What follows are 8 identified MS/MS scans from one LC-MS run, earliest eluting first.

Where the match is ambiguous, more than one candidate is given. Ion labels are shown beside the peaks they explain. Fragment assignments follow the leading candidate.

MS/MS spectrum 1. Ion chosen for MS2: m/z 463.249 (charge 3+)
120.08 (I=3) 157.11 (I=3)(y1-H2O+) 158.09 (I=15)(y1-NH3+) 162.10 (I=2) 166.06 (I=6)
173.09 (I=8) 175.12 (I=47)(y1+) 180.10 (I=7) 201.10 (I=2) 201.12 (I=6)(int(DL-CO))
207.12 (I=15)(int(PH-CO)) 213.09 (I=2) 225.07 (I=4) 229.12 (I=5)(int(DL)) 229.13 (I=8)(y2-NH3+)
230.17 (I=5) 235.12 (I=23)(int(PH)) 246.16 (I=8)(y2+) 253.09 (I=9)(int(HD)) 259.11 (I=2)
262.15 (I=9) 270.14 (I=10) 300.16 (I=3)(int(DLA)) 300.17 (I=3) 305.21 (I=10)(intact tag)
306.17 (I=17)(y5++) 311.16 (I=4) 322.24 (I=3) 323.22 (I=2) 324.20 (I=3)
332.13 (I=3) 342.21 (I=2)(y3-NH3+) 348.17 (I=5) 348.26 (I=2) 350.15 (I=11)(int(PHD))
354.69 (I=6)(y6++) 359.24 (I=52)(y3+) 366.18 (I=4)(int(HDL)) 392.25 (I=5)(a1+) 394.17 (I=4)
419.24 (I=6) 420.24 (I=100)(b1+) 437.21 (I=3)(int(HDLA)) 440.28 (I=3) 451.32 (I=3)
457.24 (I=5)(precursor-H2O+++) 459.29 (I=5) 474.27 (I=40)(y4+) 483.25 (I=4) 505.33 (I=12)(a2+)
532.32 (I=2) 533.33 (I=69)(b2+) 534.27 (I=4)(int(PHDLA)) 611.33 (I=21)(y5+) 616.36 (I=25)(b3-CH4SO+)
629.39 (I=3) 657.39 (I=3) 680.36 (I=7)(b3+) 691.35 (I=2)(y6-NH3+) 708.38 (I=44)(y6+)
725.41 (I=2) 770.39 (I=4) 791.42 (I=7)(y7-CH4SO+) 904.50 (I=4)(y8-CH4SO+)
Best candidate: (+304.21)-DLM(+15.99)PHDLAR
Chance of being right: 0.99
Close rivals: n/a
Elemental formula: C53[13C]7H99N15[15N]2O18S | Matched intensity: 83% | Observed mass: 1386.725 Da | Order not fixed by the main ion series: none

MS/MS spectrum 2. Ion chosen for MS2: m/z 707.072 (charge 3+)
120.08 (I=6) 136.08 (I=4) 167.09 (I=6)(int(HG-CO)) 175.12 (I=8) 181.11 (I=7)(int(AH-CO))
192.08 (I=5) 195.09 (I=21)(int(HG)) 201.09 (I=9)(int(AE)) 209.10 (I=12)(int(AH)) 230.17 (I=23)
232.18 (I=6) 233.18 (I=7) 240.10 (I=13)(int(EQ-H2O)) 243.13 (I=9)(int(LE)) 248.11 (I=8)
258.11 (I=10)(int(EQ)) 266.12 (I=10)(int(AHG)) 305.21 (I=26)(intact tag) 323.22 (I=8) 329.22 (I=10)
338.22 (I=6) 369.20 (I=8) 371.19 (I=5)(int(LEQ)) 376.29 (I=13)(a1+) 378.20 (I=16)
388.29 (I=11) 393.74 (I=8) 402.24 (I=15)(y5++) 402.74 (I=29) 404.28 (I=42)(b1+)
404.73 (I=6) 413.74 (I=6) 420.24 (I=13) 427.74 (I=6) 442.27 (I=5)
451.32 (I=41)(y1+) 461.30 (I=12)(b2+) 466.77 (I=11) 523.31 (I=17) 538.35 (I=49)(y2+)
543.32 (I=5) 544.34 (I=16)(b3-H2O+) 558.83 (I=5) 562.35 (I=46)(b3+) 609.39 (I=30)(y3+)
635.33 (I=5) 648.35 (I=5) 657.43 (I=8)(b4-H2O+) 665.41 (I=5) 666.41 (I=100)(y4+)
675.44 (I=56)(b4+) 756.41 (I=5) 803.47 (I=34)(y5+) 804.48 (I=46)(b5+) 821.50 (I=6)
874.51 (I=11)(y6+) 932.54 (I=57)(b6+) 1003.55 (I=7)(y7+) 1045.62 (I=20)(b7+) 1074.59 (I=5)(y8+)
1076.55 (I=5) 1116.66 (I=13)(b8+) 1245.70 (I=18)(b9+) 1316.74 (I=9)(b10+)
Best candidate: (+304.21)-VGTLEQLAEAHGASK(+304.21)
Chance of being right: 0.99
Close rivals: n/a
Elemental formula: C80[13C]14H157N21[15N]4O29 | Matched intensity: 74% | Observed mass: 2118.194 Da | Order not fixed by the main ion series: none

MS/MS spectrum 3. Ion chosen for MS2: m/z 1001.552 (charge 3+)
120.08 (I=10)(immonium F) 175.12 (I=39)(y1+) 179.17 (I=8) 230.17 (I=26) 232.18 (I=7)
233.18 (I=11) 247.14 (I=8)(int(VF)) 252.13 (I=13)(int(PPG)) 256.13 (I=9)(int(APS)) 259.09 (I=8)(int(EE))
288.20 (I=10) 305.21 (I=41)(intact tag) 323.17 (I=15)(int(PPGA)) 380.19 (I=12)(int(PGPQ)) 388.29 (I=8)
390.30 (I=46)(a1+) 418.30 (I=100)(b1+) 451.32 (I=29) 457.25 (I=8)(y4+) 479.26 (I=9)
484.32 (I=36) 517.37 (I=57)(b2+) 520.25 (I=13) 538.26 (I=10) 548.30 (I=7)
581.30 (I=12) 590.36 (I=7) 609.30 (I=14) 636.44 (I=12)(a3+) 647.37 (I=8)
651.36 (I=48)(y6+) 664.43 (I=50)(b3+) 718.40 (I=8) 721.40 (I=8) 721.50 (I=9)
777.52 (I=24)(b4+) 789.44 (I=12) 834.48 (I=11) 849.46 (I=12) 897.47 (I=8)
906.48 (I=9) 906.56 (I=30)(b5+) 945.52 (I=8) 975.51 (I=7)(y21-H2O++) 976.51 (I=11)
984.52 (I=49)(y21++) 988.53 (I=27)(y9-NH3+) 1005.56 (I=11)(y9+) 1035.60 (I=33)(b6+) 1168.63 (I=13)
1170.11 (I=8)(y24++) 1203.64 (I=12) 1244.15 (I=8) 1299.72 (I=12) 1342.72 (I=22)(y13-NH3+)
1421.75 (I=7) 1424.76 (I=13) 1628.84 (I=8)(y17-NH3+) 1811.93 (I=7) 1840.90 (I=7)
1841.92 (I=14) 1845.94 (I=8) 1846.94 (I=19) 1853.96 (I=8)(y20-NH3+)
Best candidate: (+304.21)-LVFIEEPPGAGSAAPSAVPTRPPGPQR
Chance of being right: 0.90
Close rivals: n/a
Elemental formula: C129[13C]7H217N35[15N]2O39 | Matched intensity: 62% | Observed mass: 3001.634 Da | Order not fixed by the main ion series: P7-V18, P19-R21, G24-Q26

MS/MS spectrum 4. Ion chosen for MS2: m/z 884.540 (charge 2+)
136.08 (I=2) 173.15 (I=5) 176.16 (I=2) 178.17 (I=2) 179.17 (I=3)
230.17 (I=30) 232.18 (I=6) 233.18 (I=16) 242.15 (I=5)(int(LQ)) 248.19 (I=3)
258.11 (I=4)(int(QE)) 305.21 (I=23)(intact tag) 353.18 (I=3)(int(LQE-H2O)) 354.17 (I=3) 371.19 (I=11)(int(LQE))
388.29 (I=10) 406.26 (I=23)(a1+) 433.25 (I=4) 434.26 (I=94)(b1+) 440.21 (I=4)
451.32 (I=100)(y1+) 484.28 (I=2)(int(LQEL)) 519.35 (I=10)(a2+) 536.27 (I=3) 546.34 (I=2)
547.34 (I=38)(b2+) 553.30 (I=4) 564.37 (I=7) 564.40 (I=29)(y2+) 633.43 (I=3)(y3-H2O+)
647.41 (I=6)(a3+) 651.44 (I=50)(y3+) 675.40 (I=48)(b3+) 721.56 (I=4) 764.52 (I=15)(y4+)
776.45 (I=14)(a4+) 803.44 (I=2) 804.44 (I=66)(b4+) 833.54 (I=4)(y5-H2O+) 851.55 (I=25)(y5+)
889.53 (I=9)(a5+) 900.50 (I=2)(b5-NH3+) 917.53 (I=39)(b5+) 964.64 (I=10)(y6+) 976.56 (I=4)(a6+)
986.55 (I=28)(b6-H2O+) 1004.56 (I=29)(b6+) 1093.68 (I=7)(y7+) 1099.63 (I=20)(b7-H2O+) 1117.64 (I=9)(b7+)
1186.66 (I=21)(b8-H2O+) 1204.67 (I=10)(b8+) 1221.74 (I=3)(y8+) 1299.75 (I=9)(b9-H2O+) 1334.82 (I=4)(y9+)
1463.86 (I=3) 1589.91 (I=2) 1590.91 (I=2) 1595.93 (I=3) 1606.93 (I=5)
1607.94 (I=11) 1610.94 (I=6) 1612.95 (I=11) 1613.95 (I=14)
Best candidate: (+304.21)-ELQELSLSIK(+304.21)
Chance of being right: 0.99
Close rivals: n/a
Elemental formula: C67[13C]14H140N14[15N]4O24 | Matched intensity: 82% | Observed mass: 1767.065 Da | Order not fixed by the main ion series: none

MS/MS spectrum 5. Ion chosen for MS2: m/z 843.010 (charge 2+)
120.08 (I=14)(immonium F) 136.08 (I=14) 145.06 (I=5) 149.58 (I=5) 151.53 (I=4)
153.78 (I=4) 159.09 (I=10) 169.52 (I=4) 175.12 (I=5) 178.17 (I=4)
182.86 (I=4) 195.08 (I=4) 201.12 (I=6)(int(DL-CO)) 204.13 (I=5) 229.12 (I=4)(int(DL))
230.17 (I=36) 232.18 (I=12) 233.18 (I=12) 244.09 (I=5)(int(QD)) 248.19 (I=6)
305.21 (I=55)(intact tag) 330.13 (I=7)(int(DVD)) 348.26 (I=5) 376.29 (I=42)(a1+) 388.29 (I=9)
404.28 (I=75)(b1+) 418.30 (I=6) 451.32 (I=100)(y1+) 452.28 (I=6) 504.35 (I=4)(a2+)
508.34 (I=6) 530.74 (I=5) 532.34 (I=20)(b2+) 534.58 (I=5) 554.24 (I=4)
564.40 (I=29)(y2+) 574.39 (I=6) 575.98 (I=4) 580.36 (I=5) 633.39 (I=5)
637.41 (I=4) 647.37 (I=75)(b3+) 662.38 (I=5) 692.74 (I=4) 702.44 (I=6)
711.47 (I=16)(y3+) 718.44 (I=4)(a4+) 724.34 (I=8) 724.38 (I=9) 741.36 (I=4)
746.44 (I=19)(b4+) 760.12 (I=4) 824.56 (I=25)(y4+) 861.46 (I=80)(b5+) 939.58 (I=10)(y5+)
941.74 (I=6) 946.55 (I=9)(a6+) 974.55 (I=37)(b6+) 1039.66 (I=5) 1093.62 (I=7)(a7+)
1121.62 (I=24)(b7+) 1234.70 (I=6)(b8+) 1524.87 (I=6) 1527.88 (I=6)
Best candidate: (+304.21)-VQDVDLFIK(+304.21)
Chance of being right: 0.99
Close rivals: n/a
Elemental formula: C66[13C]14H131N13[15N]4O21 | Matched intensity: 72% | Observed mass: 1684.005 Da | Order not fixed by the main ion series: none

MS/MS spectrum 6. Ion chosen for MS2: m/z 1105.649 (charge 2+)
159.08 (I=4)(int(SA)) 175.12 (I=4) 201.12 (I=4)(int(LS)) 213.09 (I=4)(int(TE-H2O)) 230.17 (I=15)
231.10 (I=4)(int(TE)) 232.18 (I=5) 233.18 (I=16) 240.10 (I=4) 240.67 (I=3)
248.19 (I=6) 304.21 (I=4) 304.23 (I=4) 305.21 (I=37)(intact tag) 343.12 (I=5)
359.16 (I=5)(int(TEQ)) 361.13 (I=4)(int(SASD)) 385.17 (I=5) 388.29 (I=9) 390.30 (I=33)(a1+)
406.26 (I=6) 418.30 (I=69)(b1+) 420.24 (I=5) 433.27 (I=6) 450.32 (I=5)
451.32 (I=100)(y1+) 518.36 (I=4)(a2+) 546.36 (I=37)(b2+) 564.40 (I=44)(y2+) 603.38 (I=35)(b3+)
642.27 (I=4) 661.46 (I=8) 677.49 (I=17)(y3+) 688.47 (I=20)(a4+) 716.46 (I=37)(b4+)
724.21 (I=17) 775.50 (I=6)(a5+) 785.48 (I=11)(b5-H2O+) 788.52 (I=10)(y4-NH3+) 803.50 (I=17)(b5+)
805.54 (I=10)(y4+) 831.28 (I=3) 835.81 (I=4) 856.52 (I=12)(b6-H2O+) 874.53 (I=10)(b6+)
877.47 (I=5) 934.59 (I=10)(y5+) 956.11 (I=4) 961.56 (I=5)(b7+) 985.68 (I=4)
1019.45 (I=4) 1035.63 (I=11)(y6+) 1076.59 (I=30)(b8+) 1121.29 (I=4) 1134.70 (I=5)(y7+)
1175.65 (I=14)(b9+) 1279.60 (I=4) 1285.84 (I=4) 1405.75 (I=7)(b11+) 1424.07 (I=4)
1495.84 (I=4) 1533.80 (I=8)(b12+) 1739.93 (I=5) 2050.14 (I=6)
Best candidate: (+304.21)-LQGLSASDVTEQIIK(+304.21)
Chance of being right: 0.99
Close rivals: n/a
Elemental formula: C85[13C]14H170N20[15N]4O31 | Matched intensity: 77% | Observed mass: 2209.283 Da | Order not fixed by the main ion series: none

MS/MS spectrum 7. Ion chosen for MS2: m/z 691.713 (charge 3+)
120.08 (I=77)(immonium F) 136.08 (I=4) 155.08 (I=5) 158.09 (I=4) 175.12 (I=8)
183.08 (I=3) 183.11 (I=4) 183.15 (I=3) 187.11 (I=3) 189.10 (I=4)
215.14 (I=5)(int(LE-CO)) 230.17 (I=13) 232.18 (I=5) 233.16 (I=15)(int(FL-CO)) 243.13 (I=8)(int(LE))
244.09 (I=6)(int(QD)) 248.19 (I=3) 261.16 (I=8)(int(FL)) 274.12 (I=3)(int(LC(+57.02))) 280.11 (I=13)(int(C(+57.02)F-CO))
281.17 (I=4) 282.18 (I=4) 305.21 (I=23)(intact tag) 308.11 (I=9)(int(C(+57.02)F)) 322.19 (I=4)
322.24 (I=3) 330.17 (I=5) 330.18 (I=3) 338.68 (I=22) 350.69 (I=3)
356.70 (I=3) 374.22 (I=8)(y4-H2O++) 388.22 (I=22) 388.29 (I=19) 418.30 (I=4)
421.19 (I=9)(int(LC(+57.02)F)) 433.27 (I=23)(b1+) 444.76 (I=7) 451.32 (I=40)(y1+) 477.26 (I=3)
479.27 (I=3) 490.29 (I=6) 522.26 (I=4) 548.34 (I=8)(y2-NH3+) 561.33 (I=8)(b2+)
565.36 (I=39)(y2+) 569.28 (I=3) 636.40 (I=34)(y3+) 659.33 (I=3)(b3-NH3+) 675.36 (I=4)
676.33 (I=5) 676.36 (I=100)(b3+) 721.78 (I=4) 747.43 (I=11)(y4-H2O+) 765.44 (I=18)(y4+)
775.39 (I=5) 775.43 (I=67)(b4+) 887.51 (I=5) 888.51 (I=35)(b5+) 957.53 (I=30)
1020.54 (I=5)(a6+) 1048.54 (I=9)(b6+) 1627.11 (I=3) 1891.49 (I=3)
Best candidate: (+304.21)-QQDVLC(+57.02)FLEANK(+304.21)
Chance of being right: 0.99
Close rivals: n/a
Elemental formula: C79[13C]14H151N19[15N]4O27S | Matched intensity: 71% | Observed mass: 2072.117 Da | Order not fixed by the main ion series: F7-L8

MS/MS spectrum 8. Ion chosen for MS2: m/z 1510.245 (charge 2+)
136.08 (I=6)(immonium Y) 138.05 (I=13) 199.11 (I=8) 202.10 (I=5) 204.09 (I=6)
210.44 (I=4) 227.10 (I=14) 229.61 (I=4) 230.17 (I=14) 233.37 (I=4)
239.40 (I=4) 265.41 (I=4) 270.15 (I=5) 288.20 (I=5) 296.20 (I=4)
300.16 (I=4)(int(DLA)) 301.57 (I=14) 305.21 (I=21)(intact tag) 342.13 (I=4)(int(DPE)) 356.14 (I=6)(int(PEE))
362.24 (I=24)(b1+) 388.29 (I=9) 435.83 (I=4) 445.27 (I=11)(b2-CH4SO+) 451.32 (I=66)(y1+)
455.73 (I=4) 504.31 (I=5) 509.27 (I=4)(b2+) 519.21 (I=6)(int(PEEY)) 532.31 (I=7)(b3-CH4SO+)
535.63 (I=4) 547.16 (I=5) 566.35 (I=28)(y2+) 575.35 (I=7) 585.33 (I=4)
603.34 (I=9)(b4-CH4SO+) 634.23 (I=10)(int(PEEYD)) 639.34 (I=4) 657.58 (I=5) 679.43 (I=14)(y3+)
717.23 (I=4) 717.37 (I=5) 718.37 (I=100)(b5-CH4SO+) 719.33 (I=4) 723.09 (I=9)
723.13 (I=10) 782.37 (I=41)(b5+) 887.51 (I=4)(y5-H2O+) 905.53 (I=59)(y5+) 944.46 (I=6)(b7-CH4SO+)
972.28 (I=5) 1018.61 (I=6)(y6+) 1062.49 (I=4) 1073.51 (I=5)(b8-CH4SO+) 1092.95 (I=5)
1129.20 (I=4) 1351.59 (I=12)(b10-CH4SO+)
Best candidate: (+304.21)-GM(+15.99)SADPEEYDLADLSSLPEIDK(+304.21)
Chance of being right: 0.90
Close rivals: n/a
Elemental formula: C118[13C]14H209N25[15N]4O48S | Matched intensity: 68% | Observed mass: 3018.475 Da | Order not fixed by the main ion series: S3-D5, P6-S16, P18-E19

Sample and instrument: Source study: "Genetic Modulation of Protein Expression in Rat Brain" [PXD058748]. Biological source: Rattus norvegicus. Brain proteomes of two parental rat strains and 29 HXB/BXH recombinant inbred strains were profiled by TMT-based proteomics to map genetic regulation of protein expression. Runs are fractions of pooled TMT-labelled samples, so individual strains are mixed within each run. Experimental condition: material: whole brain. Enzyme used for proteolysis: trypsin. The peptide ions were fragmented by HCD; the mass spectrometer was Orbitrap Fusion.